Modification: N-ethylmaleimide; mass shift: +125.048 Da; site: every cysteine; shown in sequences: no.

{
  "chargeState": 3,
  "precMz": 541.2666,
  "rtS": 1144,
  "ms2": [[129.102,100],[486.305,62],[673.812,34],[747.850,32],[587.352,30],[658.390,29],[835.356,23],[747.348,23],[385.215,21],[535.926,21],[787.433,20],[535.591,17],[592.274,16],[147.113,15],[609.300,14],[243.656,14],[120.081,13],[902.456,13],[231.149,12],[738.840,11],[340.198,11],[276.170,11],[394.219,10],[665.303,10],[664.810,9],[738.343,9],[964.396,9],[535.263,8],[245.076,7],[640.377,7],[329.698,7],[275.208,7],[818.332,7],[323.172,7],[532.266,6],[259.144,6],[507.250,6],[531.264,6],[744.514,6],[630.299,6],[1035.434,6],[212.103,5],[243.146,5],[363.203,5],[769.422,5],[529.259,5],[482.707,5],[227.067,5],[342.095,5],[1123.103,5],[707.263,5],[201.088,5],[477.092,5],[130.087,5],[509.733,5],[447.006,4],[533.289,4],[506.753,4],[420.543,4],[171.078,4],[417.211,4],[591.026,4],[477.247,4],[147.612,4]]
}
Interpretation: KFSGGDQDEATPNKK
Probability: 99%
Mods: none | Precursor error: +2.2 ppm | Intensity explained: 86% | Protein: Nopp140, isoform E (Nopp140, M9PFZ1) | Protein positions: 558-572 | Organism: Drosophila melanogaster | Residues the ladder does not order: P12-N13
Peaks accounted for:
imm F: 120.081
y(1)-H2O: 129.102
y(1)-NH3: 130.087
y(1): 147.113
int(EA): 201.088
int(PN): 212.103
int(DE-H2O): 227.067
int(NK): 243.146
y(4)^2+: 243.656
int(DE): 245.076
b(2)-NH3: 259.144
y(2): 275.208
b(2): 276.170
y(6)^2+: 329.698
int(PNK): 340.198
b(3): 363.203
y(7)-H2O^2+: 385.215
y(7)^2+: 394.219
b(5): 477.247
b(9)^2+: 482.707
y(4): 486.305
y(9)-H2O^2+: 506.753
y(9)-NH3^2+: 507.250
p-H2O^3+: 535.263
p-NH3^3+: 535.591
p-NH3^3+ 13C: 535.926
y(5): 587.352
b(6): 592.274
y(12)^2+: 630.299
y(6)-H2O: 640.377
y(6): 658.390
y(13)-H2O^2+: 664.810
y(13)-NH3^2+: 665.303
y(13)^2+: 673.812
b(14)^2+: 738.343
y(14)-NH3^2+: 738.840
y(14)^2+: 747.348
y(14)^2+ 13C: 747.850
y(7)-H2O: 769.422
y(7): 787.433
b(8)-NH3: 818.332
b(8): 835.356
y(8): 902.456
b(9): 964.396
b(10): 1035.434

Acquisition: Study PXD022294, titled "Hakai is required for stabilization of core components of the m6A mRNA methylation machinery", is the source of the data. Sampled organism(s): Drosophila melanogaster. The sample: strain: S2R+; material: cells; genotype: control knockdown (lacZ dsRNA). The proteins underwent trypsin digestion. Recorded with HCD fragmentation (instrument: Q Exactive Plus).